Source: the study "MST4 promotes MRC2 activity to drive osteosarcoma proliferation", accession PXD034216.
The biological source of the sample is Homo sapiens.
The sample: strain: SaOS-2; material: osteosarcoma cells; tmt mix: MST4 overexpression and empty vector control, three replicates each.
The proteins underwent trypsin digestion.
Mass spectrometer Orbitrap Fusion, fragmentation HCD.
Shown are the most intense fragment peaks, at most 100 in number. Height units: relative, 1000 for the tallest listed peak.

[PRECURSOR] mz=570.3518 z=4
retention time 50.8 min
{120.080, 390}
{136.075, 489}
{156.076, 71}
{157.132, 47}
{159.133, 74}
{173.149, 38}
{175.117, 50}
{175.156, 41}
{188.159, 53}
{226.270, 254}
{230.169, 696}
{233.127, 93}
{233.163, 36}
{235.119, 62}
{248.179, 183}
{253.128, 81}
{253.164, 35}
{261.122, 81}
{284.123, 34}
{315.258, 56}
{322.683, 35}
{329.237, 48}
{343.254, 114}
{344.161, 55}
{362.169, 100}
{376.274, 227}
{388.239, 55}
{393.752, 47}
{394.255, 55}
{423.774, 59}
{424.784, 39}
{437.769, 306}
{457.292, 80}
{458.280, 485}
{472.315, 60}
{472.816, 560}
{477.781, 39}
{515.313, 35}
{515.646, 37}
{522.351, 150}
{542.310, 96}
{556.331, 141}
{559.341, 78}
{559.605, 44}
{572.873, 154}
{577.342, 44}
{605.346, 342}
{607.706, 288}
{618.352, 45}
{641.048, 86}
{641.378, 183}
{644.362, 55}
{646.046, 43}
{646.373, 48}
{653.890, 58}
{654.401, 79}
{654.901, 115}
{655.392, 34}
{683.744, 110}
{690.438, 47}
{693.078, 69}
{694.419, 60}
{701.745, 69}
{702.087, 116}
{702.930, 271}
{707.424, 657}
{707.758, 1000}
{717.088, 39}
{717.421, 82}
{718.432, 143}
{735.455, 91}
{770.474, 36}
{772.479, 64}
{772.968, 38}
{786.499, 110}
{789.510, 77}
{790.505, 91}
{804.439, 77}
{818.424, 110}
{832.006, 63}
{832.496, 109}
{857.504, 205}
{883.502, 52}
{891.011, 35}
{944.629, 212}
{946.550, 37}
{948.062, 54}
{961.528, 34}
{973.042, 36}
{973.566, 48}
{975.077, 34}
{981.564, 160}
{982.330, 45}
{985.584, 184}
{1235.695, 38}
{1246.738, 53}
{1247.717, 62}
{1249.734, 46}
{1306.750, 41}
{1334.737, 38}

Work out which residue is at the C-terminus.
It is lysine (K).

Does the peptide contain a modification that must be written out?
Yes, it is modified: a TMT 6/10/11-plex tag on the N-terminus, a TMT 6/10/11-plex tag on K12 and a TMT 6/10/11-plex tag on K13.

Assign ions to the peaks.
376.27	y1
944.63	y4
472.82	y4(2+)
522.35	y5(2+)
572.87	y6(2+)
654.40	y7(2+)
702.93	y8(2+)
607.71	y11(3+)
646.05	y12(3+)
343.25	b1
458.28	b2
605.35	b3
718.43	b4
437.77	b5(2+)
1235.70	b8
618.35	b8(2+)
694.42	y8-17(2+)
857.50	b5-17
477.78	b6-17(2+)
315.26	a1
690.44	a4
344.16	PYT-18 internal
362.17	PYT internal
120.08	imm(F)
136.08	imm(Y)
230.17	cleaved tag
654.90	y7(2+) M+1

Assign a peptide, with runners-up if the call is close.
[TMT6plex]-LDFLRPYTVPNK[TMT6plex]K[TMT6plex]
Assignment confidence: 99%

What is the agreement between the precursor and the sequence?
The calculated m/z is 570.3527, so the error is -1.6 ppm.